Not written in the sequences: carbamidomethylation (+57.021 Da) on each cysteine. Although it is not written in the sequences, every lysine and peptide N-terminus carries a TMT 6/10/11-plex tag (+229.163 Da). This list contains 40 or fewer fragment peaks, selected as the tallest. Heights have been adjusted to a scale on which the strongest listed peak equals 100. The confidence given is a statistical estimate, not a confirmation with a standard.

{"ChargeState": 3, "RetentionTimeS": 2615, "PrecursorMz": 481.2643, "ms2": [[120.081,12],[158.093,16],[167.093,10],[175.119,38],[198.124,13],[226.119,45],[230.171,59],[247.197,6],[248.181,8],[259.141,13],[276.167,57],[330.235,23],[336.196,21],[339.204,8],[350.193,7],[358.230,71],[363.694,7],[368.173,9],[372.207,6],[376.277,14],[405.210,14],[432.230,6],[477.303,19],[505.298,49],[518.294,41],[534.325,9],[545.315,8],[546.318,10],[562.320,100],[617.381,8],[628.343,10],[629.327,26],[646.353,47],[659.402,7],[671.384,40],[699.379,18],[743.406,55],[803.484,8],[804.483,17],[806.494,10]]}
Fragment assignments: 175.12 y1 +R; 276.17 y2 +T; 405.21 y3 +E; 518.29 y4 +I; 646.35 y5 +Q; 743.41 y6 +P; 372.21 y6²⁺; 358.23 b1 +Q; 505.30 b2 +F; 562.32 b3 +G; 699.38 b4 +H; 350.19 b4²⁺; 158.09 y1-NH3; 259.14 y2-NH3; 628.34 y5-H2O; 629.33 y5-NH3; 363.69 y6-NH3²⁺; 330.24 a1; 477.30 a2; 534.33 a3; 671.38 a4; 198.12 internal-PQ-CO; 226.12 internal-PQ; 339.20 internal-PQI; 120.08 F immonium; 230.17 whole tag
Assignment: QFGHPQIETR (99%)
Monoisotopic mass: 1440.7677 Da
Backbone bonds with an ion: 9 of 9
Protein's organism: Mus musculus
Precursor neutral mass: 1440.771 Da

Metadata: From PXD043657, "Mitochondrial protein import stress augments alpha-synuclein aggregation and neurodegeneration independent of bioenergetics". The specimen is from Mus musculus. Recorded for this sample: material: spinal cord, Triton X-100 insoluble fraction; extract: 0.5% Triton X-100 insoluble fraction. enzyme=trypsin. These spectra were measured on Orbitrap Fusion Lumos.